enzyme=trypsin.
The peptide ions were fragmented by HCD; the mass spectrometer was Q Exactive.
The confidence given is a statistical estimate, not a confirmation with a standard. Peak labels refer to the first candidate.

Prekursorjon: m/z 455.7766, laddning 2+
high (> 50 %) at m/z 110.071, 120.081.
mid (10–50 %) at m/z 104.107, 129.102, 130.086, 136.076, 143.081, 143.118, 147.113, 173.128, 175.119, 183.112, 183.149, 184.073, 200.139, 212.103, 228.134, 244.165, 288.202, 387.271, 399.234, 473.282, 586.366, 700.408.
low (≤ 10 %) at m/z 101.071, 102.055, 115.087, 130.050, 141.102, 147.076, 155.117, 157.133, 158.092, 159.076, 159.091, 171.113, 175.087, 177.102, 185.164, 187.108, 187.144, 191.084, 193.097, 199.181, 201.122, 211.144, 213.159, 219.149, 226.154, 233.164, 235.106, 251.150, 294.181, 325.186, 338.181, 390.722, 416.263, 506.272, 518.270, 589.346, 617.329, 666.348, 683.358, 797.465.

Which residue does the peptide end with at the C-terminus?
Residue: arginine (R).

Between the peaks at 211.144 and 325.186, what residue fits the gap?
Gap: 114.042 | Match: asparagine (N) | Residue mass: 114.043

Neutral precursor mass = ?
It comes to 909.539 Da, via (m/z − 1.00728) × 2.

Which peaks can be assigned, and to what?
y1 = 175.119; y7 = 700.408; y5 = 473.282; y6 = 586.366; y8++ = 399.234; a2 = 183.149; LGG internal = 228.134; y8 = 797.465; b3 = 325.186; y4 = 416.263; y1-NH3 = 158.092; y8-NH3++ = 390.722; b2 = 211.144

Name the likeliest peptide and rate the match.
LPNLGGLAR
Match confidence: 0.99